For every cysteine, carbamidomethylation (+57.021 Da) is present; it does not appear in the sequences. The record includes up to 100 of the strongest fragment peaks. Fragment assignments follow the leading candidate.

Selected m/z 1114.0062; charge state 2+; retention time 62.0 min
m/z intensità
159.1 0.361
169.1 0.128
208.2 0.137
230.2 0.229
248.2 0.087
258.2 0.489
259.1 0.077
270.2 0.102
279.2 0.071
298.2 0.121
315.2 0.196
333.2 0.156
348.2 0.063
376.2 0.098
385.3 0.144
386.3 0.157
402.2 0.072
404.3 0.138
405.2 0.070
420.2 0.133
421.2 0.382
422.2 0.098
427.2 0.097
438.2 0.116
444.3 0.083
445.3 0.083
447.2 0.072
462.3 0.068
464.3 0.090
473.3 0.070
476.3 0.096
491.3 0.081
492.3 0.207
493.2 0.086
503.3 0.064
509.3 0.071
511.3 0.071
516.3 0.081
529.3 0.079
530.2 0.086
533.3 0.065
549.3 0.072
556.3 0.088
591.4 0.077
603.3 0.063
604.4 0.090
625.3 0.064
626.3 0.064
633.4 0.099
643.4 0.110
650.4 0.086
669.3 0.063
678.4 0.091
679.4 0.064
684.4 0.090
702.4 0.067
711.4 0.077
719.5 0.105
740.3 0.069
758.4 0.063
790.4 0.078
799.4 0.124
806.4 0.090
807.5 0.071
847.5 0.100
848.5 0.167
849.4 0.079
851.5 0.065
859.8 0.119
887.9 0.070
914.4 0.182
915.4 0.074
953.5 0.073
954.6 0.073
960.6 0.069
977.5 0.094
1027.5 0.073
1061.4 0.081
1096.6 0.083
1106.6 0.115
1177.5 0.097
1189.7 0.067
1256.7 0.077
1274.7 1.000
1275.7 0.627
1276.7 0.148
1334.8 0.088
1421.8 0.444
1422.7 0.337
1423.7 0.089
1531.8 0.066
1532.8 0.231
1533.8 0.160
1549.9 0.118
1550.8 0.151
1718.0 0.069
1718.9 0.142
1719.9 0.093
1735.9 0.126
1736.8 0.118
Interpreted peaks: 248.2 -> y(2) +TK, 476.3 -> y(4) +DI, 591.4 -> y(5) +D, 719.5 -> y(6) +Q, 848.5 -> y(7) +E, 977.5 -> y(8) +E, 1106.6 -> y(9) +E, 1177.5 -> y(10) +A, 1274.7 -> y(11) +P, 1421.8 -> y(12) +F, 711.4 -> y(12)^2+, 1549.9 -> y(13) +Q, 1735.9 -> y(14) +W, 258.2 -> b(2) +WA, 421.2 -> b(3) +Y, 492.3 -> b(4) +A, 678.4 -> b(5) +W, 806.4 -> b(6) +Q, 953.5 -> b(7) +F, 960.6 -> y(8)-NH3, 1256.7 -> y(11)-H2O, 1531.8 -> y(13)-H2O, 1532.8 -> y(13)-NH3, 1718.0 -> y(14)-H2O, 1718.9 -> y(14)-NH3, 230.2 -> a(2), 464.3 -> a(4), 650.4 -> a(5), 422.2 -> b(3) isotope, 493.2 -> b(4) isotope, 849.4 -> y(7) isotope, 1275.7 -> y(11) isotope, 1422.7 -> y(12) isotope, 1533.8 -> y(13)-NH3 isotope, 1719.9 -> y(14)-NH3 isotope, 1736.8 -> y(14) isotope
Top candidate: WAYAWQFPAEEEQDDITK
Reliability: 0.99
Modifications: none; Precursor error: +3.3 ppm; Share of listed intensity explained: 51%; Bonds covered: 14 of 17; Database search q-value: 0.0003; From protein: PROP1-like PPR domain-containing protein (TB927.1.2990, Q4GYS4); Residues: 66-83; Species: Trypanosoma brucei; Precursor neutral mass: 2225.998 Da; Order not fixed by the main ion series: W1-A2, D15-I16, T17-K18

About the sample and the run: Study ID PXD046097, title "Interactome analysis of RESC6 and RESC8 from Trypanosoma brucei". Sample from Trypanosoma brucei. Experimental condition: strain: procyclic form 29-13; material: mitochondrial extract; extract: streptavidin pulldown of biotinylated proteins; genotype: RESC8-TurboID, RESC14 RNAi. Digestion protease: trypsin. Acquisition: HCD on Orbitrap Fusion Lumos. Expect fragment mass errors of up to 0.5 m/z.